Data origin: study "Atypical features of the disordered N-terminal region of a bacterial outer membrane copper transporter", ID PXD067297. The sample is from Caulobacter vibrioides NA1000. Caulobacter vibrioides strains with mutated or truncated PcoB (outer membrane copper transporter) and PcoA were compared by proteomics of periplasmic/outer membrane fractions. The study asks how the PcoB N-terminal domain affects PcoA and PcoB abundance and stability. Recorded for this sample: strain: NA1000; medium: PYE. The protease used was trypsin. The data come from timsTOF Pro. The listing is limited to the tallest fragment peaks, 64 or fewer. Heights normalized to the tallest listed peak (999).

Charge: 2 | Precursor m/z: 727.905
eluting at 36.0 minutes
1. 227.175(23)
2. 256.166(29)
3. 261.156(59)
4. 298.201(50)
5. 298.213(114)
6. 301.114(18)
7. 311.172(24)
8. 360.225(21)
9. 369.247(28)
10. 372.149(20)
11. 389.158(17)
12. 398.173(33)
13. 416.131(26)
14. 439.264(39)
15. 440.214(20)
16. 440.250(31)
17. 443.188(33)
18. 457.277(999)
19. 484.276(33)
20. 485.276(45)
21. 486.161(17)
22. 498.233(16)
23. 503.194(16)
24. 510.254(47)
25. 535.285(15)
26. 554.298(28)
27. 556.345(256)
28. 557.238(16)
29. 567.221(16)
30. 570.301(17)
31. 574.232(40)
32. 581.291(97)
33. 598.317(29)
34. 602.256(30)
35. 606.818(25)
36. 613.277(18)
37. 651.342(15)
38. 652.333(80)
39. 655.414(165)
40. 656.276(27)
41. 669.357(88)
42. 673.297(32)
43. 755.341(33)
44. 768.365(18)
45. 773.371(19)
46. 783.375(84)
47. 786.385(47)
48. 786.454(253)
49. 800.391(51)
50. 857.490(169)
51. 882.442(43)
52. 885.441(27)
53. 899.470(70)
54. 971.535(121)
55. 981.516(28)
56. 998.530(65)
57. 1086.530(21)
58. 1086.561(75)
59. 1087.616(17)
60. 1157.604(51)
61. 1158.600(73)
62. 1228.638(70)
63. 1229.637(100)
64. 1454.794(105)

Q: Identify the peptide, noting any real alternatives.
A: LLAADNAMVVPVNK
Probability correct: 0.99
Also possible: none

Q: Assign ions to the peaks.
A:
mz,ion
227.175,b2
256.166,int(LAA)
261.156,y2
298.213,b3
301.114,int(ADN)
311.172,int(PVN)
360.225,y3
369.247,b4
372.149,int(AADN)
439.264,y4-H2O
440.250,y4-NH3
457.277,y4
484.276,b5
556.345,y5
570.301,y11-H2O++
581.291,b6-NH3
598.317,b6
651.342,b7-H2O
652.333,b7-NH3
655.414,y6
669.357,b7
783.375,b8-NH3
786.454,y7
800.391,b8
857.490,y8
882.442,b9-NH3
899.470,b9
971.535,y9
981.516,b10-NH3
998.530,b10
1086.561,y10
1157.604,y11
1228.638,y12
1229.637,y12 isotope
1454.794,precursor